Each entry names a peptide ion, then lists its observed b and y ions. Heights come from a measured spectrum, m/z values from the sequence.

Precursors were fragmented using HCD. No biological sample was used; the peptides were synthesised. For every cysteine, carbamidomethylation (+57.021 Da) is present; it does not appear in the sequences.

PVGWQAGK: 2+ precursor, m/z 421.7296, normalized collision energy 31
147.113 80 y1
197.128 390 b2
204.134 160 y2
254.150 90 b3
275.171 430 y3
403.230 190 y4
440.229 40 b4
568.288 60 b5
589.309 100 y5
646.331 999 y6
745.399 529 y7

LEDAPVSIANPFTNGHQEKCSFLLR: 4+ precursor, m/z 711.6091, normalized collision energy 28
175.119 50 y1
243.134 340 b2
288.203 10 y2
358.161 340 b3
401.287 10 y3
429.198 160 b4
462.260 10 y7^2
526.251 30 b5
611.974 260 y15^3
625.319 50 b6
635.388 30 y5
649.988 60 y16^3
659.340 30 y10^2
673.667 30 y17^3
687.851 40 y11^2
711.362 190 y18^3
712.351 280 b7
740.372 30 y19^3
744.872 90 y12^2
773.395 10 y20^3
795.396 320 y13^2
805.746 320 y21^3
825.435 60 b8
829.425 40 y22^3
868.930 140 y14^2
896.472 40 b9
917.457 999 y15^2
923.513 30 y7
974.478 320 y16^2
1009.997 370 y17^2
1010.515 370 b10
1052.556 30 y8
1066.539 80 y18^2
1110.055 320 y19^2
1159.589 50 y20^2
1180.614 30 y9
1208.115 30 y21^2
1317.673 10 y10
1374.695 20 y11
1589.785 10 y13

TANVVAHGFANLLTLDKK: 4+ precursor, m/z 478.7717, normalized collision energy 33
138.108 10 y2^2
147.113 130 y1
173.092 310 b2
252.163 20 y4^2
275.208 390 y2
287.135 90 b3
302.687 70 y5^2
339.210 50 y9^3
359.229 40 y6^2
386.203 70 b4
390.235 200 y3
449.233 10 b9^2
484.751 30 b10^2
503.319 190 y4
541.773 40 b11^2
604.366 999 y5
610.356 40 y11^2
678.885 150 y12^2
693.368 30 b7
714.404 80 y13^2
717.451 280 y6
750.389 10 b8
763.938 80 y14^2
813.472 30 y15^2
830.535 40 y7
897.458 40 b9
944.578 30 y8
968.495 120 b10
1015.615 30 y9
1082.538 220 b11
1162.683 20 y10
1195.622 10 b12
1219.704 70 y11

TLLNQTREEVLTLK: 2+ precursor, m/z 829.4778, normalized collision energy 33
147.113 999 y1
215.139 839 b2
260.197 709 y2
328.223 160 b3
361.245 649 y3
474.329 330 y4
543.283 659 b9^2
573.397 100 y5
592.817 480 b10^2
649.359 90 b11^2
699.883 170 b12^2
722.412 150 y12^2
778.954 110 y13^2
956.516 170 b8
1085.559 849 b9
1088.631 160 y9
1184.627 879 b10
1297.711 739 b11
1330.733 220 y11
1398.759 679 b12
1443.817 150 y12
1511.843 320 b13

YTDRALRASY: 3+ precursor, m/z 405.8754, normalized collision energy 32
182.081 90 y1
269.113 40 y2
418.741 220 y7^2
476.254 220 y8^2
496.251 40 y4
517.773 70 b9^2
526.778 999 y9^2
609.336 40 y5
680.373 90 y6